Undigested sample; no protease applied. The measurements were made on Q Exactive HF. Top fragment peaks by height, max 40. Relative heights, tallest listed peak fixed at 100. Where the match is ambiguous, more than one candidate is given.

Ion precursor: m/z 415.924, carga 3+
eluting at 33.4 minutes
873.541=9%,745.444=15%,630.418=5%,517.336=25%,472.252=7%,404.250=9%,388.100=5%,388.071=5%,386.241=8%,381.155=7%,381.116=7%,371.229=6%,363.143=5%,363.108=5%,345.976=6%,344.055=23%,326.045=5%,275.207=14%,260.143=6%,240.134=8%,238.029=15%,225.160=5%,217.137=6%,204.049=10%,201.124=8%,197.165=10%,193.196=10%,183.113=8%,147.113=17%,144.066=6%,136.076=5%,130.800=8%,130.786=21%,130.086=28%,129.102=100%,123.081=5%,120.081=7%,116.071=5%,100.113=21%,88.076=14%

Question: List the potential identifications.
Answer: KIMKDILEKK
Match probability: 0.99

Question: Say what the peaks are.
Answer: {"129.102": "y(1)-H2O", "130.086": "y(1)-NH3", "517.336": "y(4)", "147.113": "y(1)", "745.444": "y(6)", "275.207": "y(2)", "873.541": "y(7)", "404.250": "y(3)", "386.241": "y(3)-H2O", "371.229": "int. LEK", "630.418": "y(5)", "225.160": "b(2)-NH3"}

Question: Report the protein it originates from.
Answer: Heat shock protein HSP 90-alpha (HSP90AA1, P07900), residues 573 to 582.